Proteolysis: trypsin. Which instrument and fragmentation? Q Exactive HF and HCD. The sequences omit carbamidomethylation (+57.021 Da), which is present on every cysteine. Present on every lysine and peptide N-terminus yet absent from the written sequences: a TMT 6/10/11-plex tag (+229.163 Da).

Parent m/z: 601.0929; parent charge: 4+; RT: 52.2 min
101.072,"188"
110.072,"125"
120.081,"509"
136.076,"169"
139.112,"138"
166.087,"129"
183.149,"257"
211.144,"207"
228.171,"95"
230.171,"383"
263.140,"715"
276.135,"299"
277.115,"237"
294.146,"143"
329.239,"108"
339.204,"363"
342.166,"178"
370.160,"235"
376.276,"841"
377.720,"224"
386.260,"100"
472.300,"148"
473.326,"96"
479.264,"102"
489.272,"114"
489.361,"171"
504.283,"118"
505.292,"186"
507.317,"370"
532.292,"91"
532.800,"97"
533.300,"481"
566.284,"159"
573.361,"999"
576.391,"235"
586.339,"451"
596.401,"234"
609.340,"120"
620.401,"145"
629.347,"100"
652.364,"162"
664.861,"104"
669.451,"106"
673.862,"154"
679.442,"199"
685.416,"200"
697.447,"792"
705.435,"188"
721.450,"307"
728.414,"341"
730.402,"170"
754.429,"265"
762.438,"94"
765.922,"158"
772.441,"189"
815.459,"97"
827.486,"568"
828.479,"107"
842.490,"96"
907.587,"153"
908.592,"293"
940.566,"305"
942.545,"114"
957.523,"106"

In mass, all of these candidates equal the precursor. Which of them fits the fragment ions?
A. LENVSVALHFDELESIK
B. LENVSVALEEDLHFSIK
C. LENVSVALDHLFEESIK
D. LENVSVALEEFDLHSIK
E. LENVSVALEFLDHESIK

Answer: E, LENVSVALEFLDHESIK.

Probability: 0.99
Fragment assignments: y1 = 376.276 | Imm-F = 120.081 | b3 = 586.339 | intact tag = 230.171 | b5-H2O = 754.429 | y3 = 576.391 | b4 = 685.416 | b5 = 772.441 | y4 = 705.435 | y2 = 489.361 | y10^2+ = 730.402 | y11^2+ = 765.922 | y9^2+ = 673.862 | b2 = 472.300 | Imm-H = 110.072 | y8^2+ = 609.340 | b7 = 942.545 | y6 = 957.523 | y9-H2O^2+ = 664.861 | y6^2+ = 479.264 | y12^2+ = 815.459 | y5 = 842.490